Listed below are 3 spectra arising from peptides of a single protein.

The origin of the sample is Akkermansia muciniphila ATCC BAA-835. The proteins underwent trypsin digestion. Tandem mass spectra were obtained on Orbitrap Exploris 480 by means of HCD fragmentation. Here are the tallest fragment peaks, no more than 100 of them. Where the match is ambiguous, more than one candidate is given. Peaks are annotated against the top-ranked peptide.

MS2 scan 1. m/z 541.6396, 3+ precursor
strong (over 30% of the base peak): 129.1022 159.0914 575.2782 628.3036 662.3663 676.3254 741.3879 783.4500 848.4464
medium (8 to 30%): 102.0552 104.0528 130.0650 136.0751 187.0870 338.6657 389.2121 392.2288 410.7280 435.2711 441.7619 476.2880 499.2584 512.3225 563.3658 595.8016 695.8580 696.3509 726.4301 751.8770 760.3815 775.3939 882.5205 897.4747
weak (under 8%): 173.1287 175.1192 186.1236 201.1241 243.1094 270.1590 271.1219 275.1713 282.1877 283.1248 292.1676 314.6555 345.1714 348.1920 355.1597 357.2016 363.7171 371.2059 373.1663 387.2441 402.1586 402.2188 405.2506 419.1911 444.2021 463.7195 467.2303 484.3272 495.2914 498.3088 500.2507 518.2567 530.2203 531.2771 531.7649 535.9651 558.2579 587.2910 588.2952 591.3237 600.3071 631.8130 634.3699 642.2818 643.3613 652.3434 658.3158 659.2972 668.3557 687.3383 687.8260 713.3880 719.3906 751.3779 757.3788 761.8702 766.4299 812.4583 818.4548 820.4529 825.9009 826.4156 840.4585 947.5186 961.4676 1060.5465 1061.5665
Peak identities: 783.4500 = y6; 628.3036 = b5; 741.3879 = b6; 392.2288 = y6^2+; 563.3658 = y4; 435.2711 = y3; 882.5205 = y7; 897.4747 = b8; 441.7619 = y7^2+; 136.0751 = imm Y; 726.4301 = y5; 499.2584 = b4; 102.0552 = imm E; 535.9651 = prec-NH3^3+; 840.4585 = b7; 175.1192 = y1; 363.7171 = y5^2+; 812.4583 = a7; 1060.5465 = b9; 282.1877 = y4^2+; 766.4299 = y6-NH3; 314.6555 = b5^2+; 498.3088 = y8^2+; 600.3071 = a5; 668.3557 = b11^2+
What it could be:
#1 NRLDELVGYKFIR | 99%
Another precursor seems to contribute: KYIAWWVTGENQK (3+, m/z 541.62): 275.1713 = y2; 292.1676 = b2; 389.2121 = y3; 405.2506 = b3; 476.2880 = b4; 518.2567 = y4; 575.2782 = y5; 662.3663 = b5; 676.3254 = y6; 775.3939 = y7; 848.4464 = b6; 947.5186 = b7; 961.4676 = y8

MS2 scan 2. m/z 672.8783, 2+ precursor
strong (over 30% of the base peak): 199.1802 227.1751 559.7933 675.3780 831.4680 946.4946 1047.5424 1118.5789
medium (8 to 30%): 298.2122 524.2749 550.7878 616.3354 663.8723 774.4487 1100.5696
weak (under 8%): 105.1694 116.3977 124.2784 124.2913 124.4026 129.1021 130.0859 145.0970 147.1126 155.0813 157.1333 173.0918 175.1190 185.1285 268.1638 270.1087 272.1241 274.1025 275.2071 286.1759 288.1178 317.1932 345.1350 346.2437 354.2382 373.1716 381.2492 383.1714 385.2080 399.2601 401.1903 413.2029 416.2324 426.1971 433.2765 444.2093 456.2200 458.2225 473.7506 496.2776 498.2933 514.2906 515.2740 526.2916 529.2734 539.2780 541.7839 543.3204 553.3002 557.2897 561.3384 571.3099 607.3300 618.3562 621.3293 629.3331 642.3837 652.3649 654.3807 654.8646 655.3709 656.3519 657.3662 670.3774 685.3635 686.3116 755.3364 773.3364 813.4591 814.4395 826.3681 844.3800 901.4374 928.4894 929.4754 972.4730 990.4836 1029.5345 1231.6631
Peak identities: 1118.5789 = y12; 199.1802 = a2; 227.1751 = b2; 675.3780 = y7; 559.7933 = y12^2+; 1047.5424 = y11; 831.4680 = y9; 946.4946 = y10; 524.2749 = y11^2+; 298.2122 = b3; 616.3354 = y13^2+; 550.7878 = y12-H2O^2+; 663.8723 = prec-H2O^2+; 1100.5696 = y12-H2O; 774.4487 = y8; 618.3562 = y6; 129.1021 = y1-H2O; 147.1126 = y1; 433.2765 = y4; 473.7506 = y10^2+; 173.0918 = internal AT; 607.3300 = y13-H2O^2+; 275.2071 = y2; 514.2906 = b5; 399.2601 = b4; 1029.5345 = y11-H2O; 270.1087 = internal ATD-H2O; 346.2437 = y3; 496.2776 = b5-H2O; 1231.6631 = y13; 515.2740 = y11-H2O^2+; 145.0970 = internal AT-CO; 642.3837 = a7; 928.4894 = y10-H2O; 185.1285 = internal IA; 130.0859 = y1-NH3; 381.2492 = b4-H2O; 670.3774 = b7; 561.3384 = y5; 288.1178 = internal ATD; 553.3002 = b6-H2O; 652.3649 = b7-H2O; 657.3662 = y7-H2O; 274.1025 = internal TDG; 571.3099 = b6; 813.4591 = y9-H2O; 272.1241 = internal DGV; 929.4754 = y10-NH3; 286.1759 = internal IAT; 373.1716 = internal TDGV; 814.4395 = y9-NH3; 155.0813 = internal AT-H2O; 543.3204 = y5-H2O; 268.1638 = internal IAT-H2O; 157.1333 = internal IA-CO
What it could be:
#1 LIATDGVGGQSAKK | 99%

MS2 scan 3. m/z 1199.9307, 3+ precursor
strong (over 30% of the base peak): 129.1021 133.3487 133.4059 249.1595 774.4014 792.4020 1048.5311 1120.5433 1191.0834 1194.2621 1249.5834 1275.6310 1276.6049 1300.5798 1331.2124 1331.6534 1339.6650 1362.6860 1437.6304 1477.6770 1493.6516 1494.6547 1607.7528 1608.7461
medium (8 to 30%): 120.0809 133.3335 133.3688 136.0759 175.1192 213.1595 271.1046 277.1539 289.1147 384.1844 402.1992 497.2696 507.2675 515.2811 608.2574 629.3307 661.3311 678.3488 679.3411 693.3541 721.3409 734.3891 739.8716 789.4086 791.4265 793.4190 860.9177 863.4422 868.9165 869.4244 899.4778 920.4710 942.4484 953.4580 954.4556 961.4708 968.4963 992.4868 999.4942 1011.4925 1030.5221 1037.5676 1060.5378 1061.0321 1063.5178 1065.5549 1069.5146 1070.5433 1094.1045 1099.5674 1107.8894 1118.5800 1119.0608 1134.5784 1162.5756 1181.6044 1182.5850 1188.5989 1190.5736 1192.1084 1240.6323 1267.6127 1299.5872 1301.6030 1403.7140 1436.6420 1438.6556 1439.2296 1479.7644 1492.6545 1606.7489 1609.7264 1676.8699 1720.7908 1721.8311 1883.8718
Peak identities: 1120.5433 = y10; 1275.6310 = y22^2+; 1608.7461 = y14; 1048.5311 = b9; 1331.6534 = b11; 1194.2621 = prec-NH3^3+; 1249.5834 = y11; 1362.6860 = y12; 1477.6770 = y13; 249.1595 = a2; 1339.6650 = y23^2+; 175.1192 = y1; 1403.7140 = y24^2+; 992.4868 = y8; 1439.2296 = y25^2+; 1061.0321 = b18^2+; 277.1539 = b2; 1030.5221 = b9-H2O; 1118.5800 = b19^2+; 869.4244 = y15^2+ iso1; 961.4708 = y17^2+; 136.0759 = imm Y; 608.2574 = b5; 863.4422 = y7; 734.3891 = y6; 120.0809 = imm F; 1063.5178 = y9; 920.4710 = b8; 789.4086 = b13^2+; 739.8716 = b12^2+; 721.3409 = b6; 868.9165 = y15^2+; 507.2675 = y4; 1060.5378 = y19^2+; 1676.8699 = b14
What it could be:
#1 LYSEDLAKQPWFVVANKMDLEGAEENLANFR | 99%
Another precursor seems to contribute: SNSLLYLIGHTEDEMGGSVFAR (2+, m/z 1198.58): 289.1147 = b3; 402.1992 = b4; 515.2811 = b5; 678.3488 = b6; 791.4265 = b7; 953.4580 = y9; 1492.6545 = y14

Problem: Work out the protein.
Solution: GTPase Obg (obg, B2UQ30).

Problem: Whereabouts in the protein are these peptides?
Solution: LIATDGVGGQSAKK (64-77), LYSEDLAKQPWFVVANKMDLEGAEENLANFR (284-314), NRLDELVGYKFIR (338-350).

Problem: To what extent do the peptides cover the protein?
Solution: That is 58 of 350 residues, so 17%.